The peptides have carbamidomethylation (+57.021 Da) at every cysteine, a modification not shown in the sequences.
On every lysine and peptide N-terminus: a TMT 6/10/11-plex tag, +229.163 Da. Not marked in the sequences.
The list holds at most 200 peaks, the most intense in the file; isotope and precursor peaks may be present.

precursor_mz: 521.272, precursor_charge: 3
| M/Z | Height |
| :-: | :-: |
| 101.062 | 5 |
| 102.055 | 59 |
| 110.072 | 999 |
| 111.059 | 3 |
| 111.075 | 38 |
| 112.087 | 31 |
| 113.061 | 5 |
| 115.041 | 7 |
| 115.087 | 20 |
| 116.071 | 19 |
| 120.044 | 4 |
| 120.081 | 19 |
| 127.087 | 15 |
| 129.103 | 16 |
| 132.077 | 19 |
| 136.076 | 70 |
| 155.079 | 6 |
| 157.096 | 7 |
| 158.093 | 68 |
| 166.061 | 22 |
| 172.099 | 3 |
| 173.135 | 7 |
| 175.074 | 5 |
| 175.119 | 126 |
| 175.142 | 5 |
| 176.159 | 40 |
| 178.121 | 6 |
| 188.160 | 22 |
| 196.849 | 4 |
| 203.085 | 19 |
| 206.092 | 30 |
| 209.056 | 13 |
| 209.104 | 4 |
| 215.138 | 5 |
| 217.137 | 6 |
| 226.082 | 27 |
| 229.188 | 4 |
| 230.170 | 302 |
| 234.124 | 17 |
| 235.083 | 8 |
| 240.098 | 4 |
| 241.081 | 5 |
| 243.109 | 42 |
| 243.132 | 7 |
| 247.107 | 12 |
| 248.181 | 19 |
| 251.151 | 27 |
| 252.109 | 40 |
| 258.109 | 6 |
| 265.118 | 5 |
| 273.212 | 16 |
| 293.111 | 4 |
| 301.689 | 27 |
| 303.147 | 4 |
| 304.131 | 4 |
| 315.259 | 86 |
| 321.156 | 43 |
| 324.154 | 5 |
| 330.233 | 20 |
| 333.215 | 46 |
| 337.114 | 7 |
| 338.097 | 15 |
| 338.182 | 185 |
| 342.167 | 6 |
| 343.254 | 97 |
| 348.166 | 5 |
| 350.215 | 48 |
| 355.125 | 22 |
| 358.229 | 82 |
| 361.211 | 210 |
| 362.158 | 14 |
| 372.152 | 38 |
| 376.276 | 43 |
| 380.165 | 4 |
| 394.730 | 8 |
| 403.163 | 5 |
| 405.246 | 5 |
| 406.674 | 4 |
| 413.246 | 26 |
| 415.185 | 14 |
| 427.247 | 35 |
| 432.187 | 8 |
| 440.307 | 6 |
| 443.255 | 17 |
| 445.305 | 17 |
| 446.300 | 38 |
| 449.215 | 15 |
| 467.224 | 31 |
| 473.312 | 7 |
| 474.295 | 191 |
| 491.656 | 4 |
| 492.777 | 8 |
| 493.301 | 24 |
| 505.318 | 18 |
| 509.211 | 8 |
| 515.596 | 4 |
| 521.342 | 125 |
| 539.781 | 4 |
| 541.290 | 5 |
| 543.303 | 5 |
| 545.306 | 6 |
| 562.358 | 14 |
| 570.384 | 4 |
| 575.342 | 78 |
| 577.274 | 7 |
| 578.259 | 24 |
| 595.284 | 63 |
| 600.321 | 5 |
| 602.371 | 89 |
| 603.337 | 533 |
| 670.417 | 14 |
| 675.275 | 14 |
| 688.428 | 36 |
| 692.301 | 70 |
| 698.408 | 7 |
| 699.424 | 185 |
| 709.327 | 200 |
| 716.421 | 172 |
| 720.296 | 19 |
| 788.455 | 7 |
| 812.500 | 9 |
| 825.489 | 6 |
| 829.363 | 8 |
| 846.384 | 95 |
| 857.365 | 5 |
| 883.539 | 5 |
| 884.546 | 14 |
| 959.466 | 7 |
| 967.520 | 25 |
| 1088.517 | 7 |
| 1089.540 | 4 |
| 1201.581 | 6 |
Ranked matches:
#1 MIELHNQEYR (prob. 0.99)
Bond coverage: 9 of 9; From protein: Procathepsin L (CTSL, P07711); Species: Homo sapiens; Measured neutral mass: 1560.794 Da; Order not fixed by the main ion series: none
Fragment matches: [(102.055, "immonium E"), (110.072, "immonium H"), (111.075, "immonium H isotope"), (112.087, "immonium R-NH3"), (136.076, "immonium Y"), (158.093, "y1-NH3"), (175.119, "y1"), (215.138, "int IE-CO"), (230.170, "cleaved tag"), (240.098, "int QE-H2O"), (243.109, "int NQ"), (243.132, "int IE"), (251.151, "int LH"), (252.109, "int HN"), (258.109, "int QE"), (265.118, "int EY-CO"), (293.111, "int EY"), (321.156, "y2-NH3"), (333.215, "a1"), (338.182, "y2"), (361.211, "b1"), (372.152, "int NQE"), (380.165, "int HNQ"), (415.185, "y6-NH3 2+"), (427.247, "b5 2+"), (446.300, "a2"), (449.215, "y3-H2O"), (467.224, "y3"), (474.295, "b2"), (509.211, "int HNQE"), (515.596, "precursor-NH3 3+"), (539.781, "b7-NH3 2+"), (575.342, "a3"), (577.274, "y4-H2O"), (578.259, "y4-NH3"), (595.284, "y4"), (603.337, "b3"), (688.428, "a4"), (692.301, "y5-NH3"), (698.408, "b4-H2O"), (709.327, "y5"), (716.421, "b4"), (829.363, "y6-NH3"), (846.384, "y6"), (959.466, "y7"), (967.520, "b6"), (1088.517, "y8")]

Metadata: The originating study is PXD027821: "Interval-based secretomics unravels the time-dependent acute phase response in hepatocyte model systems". Sample from Homo sapiens. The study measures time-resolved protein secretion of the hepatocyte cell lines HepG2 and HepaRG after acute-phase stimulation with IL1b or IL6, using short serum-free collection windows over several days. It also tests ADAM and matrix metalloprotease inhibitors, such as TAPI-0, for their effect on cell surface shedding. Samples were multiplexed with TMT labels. The sample: material: secretome (cell culture supernatant). Digest: trypsin. Acquisition instrument: Q Exactive.